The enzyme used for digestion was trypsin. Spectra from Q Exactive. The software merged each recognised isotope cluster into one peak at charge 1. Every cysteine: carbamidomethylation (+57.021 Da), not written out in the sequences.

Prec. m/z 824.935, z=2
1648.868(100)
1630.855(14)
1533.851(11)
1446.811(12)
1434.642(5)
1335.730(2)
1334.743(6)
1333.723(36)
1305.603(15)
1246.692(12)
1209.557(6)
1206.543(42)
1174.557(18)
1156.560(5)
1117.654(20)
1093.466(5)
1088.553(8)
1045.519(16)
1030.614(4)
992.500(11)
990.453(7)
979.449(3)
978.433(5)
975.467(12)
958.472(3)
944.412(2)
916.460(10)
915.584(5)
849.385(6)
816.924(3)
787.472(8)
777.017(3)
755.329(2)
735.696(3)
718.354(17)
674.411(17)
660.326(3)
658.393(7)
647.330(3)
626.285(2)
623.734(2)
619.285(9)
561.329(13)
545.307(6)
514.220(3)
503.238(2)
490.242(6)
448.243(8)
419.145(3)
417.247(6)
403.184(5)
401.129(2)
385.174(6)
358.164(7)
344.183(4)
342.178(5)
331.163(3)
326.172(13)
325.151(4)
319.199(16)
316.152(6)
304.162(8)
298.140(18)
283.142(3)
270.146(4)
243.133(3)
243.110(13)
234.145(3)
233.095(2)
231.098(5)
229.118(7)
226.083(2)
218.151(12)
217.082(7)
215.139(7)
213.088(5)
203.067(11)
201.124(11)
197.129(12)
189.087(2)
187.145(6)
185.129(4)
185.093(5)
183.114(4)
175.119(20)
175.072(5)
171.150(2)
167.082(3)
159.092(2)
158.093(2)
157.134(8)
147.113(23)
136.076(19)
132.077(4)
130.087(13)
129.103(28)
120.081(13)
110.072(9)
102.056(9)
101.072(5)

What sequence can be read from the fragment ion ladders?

The precursor appears at m/z 824.935 with charge 2+; its neutral mass is 1647.855 Da.

Starting from water plus a proton (19.018), the y series reads from the C-terminus:
y1 147.113: +128.095 = K
y2 218.151: +71.038 = A
y3 319.199: +101.048 = T
y4 448.243: +129.044 = E
y5 561.329: +113.086 = L/I
y6 674.411: +113.082 = L/I
y8 915.584: +241.173 = possibly K + L/I
y9 1030.614: +115.030 = D
y10 1117.654: +87.040 = S
y11 1246.692: +129.038 = E
y12 1333.723: +87.031 = S
y13 1446.811: +113.088 = L/I
y14 1533.851: +87.040 = S
MH+ - last y ion: 115.01 = D

From a start of one proton (1.007), the b ions read from the N-terminal end:
b2 203.067: +202.060 = possibly A + M, or D + S
b3 316.152: +113.085 = L/I
b4 403.184: +87.032 = S
b? 975.467: +572.283 = residues not identified by this step
b? 1088.553: +113.086 = L/I

These steps get as far as DSLSESD[gap 241.173]LLETAK, leaving the gaps open. Each L may be isoleucine.

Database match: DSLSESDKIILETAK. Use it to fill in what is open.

KI weighs 241.179, for the gap of 241.173.
The peptide's calculated mass is 1647.857 Da.

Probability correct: 99%
Peak identities:
102.056 immonium E
129.103 y1-H2O
130.087 y1-NH3
147.113 y1
175.072 a2
201.124 y2-NH3
203.067 b2
218.151 y2
298.140 b3-H2O
316.152 b3
319.199 y3
326.172 int LET-H2O
331.163 int SDK
344.183 int LET
385.174 b4-H2O
403.184 b4
419.145 int SESD
448.243 y4
514.220 b5-H2O
561.329 y5
674.411 y6
915.584 y8
975.467 b9
1030.614 y9
1088.553 b10
1117.654 y10
1246.692 y11
1333.723 y12
1446.811 y13
1533.851 y14
1648.868 precursor